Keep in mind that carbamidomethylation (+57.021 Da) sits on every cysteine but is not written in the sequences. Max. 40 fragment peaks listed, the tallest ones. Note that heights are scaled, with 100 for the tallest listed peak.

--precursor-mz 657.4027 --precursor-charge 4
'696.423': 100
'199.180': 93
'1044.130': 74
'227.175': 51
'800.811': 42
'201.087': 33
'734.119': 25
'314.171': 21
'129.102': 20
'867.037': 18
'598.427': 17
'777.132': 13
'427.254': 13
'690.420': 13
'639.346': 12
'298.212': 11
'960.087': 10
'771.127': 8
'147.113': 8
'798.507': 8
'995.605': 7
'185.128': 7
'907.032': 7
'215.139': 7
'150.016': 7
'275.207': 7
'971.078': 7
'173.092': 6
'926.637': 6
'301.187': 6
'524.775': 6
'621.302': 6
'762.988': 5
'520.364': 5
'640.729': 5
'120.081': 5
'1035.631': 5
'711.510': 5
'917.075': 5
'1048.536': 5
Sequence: LLAELPASVHALTGVDLSKIPLIKK
Probability: 99%
PTMs: none
Chemical formula: C122H212N30O33
Bond coverage: 15 of 24
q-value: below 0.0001
Protein match: Flotillin-2 (FLOT2, Q14254)
Residues: 398-422
Annotation:
129.102 → y1-H2O
147.113 → y1
173.092 → int AE-CO
185.128 → int LA
199.180 → a2
201.087 → int AE
215.139 → int LT
227.175 → b2
275.207 → y2
298.212 → b3
314.171 → int LAE
427.254 → b4
520.364 → y9(2+)
598.427 → y5
690.420 → b7-H2O
696.423 → y20(3+)
711.510 → y6
734.119 → y21(3+)
762.988 → y14(2+)
777.132 → y22(3+)
798.507 → y15(2+)
800.811 → y23(3+)
867.037 → y16(2+)
926.637 → y8
960.087 → y18(2+)
995.605 → y19(2+)
1044.130 → y20(2+)

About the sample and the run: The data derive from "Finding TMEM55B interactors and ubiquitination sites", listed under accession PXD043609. Sample from Homo sapiens. The sample: strain: U2OS; material: cells; genotype: overexpression of TMEM55B-GFP; extract: GFP immunoprecipitation, gel bands. Proteolysis: trypsin. These are HCD spectra acquired on Orbitrap Fusion Lumos.